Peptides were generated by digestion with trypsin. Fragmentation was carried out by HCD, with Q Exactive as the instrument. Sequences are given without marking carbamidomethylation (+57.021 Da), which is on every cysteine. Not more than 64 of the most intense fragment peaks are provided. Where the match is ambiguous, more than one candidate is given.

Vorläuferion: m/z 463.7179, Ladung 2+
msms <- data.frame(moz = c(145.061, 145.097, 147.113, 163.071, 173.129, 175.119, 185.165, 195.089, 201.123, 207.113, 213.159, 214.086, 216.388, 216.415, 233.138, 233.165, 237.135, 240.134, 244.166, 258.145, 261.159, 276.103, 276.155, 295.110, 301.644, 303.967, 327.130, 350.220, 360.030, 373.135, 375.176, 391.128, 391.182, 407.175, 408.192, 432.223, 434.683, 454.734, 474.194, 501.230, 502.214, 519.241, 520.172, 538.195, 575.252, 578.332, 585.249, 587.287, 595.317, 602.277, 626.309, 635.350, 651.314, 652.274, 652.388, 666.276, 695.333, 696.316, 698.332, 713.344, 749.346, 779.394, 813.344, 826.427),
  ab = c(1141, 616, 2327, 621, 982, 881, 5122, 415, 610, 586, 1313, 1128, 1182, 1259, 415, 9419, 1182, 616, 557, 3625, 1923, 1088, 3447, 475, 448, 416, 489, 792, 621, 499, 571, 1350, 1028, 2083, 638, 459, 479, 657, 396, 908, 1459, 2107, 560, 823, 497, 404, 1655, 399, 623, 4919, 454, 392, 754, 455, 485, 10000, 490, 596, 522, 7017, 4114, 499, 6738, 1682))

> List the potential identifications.
#1 LFM[Oxidation]QDEK	0.99

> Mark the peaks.
147.113: y1+
276.155: y2+
391.182: y3+
519.241: y4+
666.276: y5+
813.344: y6+
407.175: y6++
261.159: b2+
408.192: b3+
258.145: y2-H2O+
501.230: y4-H2O+
502.214: y4-NH3+
602.277: y5-CH4SO+
749.346: y6-CH4SO+
375.176: y6-CH4SO++
233.165: a2+
276.103: internal-M[Oxidation]Q
295.110: internal-FM[Oxidation]
373.135: internal-QDE
391.128: internal-M[Oxidation]QD
520.172: internal-M[Oxidation]QDE
538.195: internal-FM[Oxidation]QD

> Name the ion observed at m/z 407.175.
The peak at m/z 407.175 is y6++: the last 6 residues (FMQDEK), charge 2+.